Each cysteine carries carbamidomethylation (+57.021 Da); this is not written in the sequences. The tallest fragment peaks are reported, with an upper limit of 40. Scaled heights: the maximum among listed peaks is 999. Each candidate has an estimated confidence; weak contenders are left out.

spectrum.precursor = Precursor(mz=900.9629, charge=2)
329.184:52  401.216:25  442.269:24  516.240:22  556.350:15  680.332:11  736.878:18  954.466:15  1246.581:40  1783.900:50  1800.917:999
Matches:
- NK[hydroxyisobutyryl]ILYESTHLDPER: 0.40
Precursor neutral mass: 1799.911 Da
Peak identities: precursor (1800.917), b2 (329.184), y10 (1246.581), y3 (401.216), b3 (442.269), y4 (516.240), y12^2+ (736.878), y8 (954.466), y11^2+ (680.332)

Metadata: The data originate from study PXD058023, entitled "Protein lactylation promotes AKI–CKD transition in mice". In terms of species, the sample is from Mus musculus. Conditions of this sample: material: kidney. Cleaved with trypsin. Acquisition instrument: timsTOF Pro. Peaks come from MaxQuant's processed lists, in which most multiply charged fragments are given as 1+.